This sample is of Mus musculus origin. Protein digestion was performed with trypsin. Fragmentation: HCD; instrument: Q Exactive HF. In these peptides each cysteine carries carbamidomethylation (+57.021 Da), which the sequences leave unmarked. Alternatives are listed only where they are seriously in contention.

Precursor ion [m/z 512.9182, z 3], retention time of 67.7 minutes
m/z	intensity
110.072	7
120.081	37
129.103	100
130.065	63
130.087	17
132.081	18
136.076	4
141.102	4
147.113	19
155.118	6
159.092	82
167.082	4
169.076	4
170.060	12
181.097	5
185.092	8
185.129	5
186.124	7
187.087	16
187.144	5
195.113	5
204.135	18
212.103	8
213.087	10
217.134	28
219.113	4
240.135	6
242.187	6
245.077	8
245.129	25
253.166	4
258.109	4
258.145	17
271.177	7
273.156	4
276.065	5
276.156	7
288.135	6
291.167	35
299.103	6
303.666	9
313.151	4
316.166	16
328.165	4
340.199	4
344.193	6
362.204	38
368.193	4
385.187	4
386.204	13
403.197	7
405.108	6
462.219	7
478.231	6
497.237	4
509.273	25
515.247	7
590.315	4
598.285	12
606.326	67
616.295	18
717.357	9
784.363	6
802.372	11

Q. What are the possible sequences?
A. KAADETWEPFASGK
Assignment confidence: 99%

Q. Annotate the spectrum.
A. 147.113 = y(1), 204.135 = y(2), 291.167 = y(3), 362.204 = y(4), 509.273 = y(5), 606.326 = y(6), 303.666 = y(6)^2, 271.177 = b(3), 386.204 = b(4), 515.247 = b(5), 616.295 = b(6), 802.372 = b(7), 129.103 = y(1)-H2O, 130.087 = y(1)-NH3, 186.124 = y(2)-H2O, 273.156 = y(3)-H2O, 344.193 = y(4)-H2O, 717.357 = y(7)-H2O, 253.166 = b(3)-H2O, 185.092 = b(4)-NH3^2, 497.237 = b(5)-H2O, 598.285 = b(6)-H2O, 784.363 = b(7)-H2O, 217.134 = internal-PF-CO, 219.113 = internal-FA, 245.077 = internal-DE, 245.129 = internal-PF, 258.109 = internal-AAD, 288.135 = internal-TW, 316.166 = internal-PFA, 403.197 = internal-PFAS, 120.081 = F immonium, 159.092 = W immonium

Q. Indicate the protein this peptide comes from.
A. Transthyretin (TTR, O46375, Bos taurus), residues 55 to 68.

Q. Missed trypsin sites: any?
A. The enzyme failed to cut after K1, giving a count of 1.

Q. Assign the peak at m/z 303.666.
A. The identity of the m/z 303.666 peak is y(6)^2: the last 6 residues (PFASGK), charge 2+.

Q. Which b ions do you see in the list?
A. b3, b4, b5, b6 and b7.